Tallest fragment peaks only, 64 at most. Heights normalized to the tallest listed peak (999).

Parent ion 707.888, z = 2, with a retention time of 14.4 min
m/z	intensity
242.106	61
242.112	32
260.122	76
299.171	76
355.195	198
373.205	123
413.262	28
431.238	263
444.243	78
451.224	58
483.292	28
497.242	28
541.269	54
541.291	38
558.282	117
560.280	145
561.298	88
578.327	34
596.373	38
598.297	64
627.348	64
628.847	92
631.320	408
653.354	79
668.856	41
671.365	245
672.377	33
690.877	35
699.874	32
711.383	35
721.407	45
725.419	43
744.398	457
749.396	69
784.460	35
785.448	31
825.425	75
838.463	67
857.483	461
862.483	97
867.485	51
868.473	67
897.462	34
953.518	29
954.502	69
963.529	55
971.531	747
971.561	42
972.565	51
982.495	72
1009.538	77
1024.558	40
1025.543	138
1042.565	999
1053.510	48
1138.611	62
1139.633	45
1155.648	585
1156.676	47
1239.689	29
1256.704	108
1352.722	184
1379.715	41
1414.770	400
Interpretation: (+57.02)-TTLANLIAEHFK
Probability correct: 70%
Observed mass: 1413.761 Da
Ions assigned: b2-H2O at 242.112; b2 at 260.122; int. LAN at 299.171; b3-H2O at 355.195; b3 at 373.205; y3 at 431.238; b4 at 444.243; b5-NH3 at 541.269; b5 at 558.282; y4 at 560.280; b10(2+) at 561.298; y10(2+) at 578.327; y11(2+) at 628.847; y5 at 631.320; b6-H2O at 653.354; b6 at 671.365; y6 at 744.398; b7 at 784.460; b8-NH3 at 838.463; y7 at 857.483; y8-H2O at 953.518; y8-NH3 at 954.502; y8 at 971.531; y9-H2O at 1024.558; y9-NH3 at 1025.543; y9 at 1042.565; y10-NH3 at 1138.611; y10 at 1155.648; y11 at 1256.704; precursor at 1414.770

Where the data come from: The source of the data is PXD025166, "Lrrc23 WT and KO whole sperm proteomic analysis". The biological source of the sample is Mus musculus. Experimental condition: material: sperm; genotype: wild type; extract: urea lysate, trypsin digest. Protease: trypsin. The instrument in this experiment was timsTOF Pro.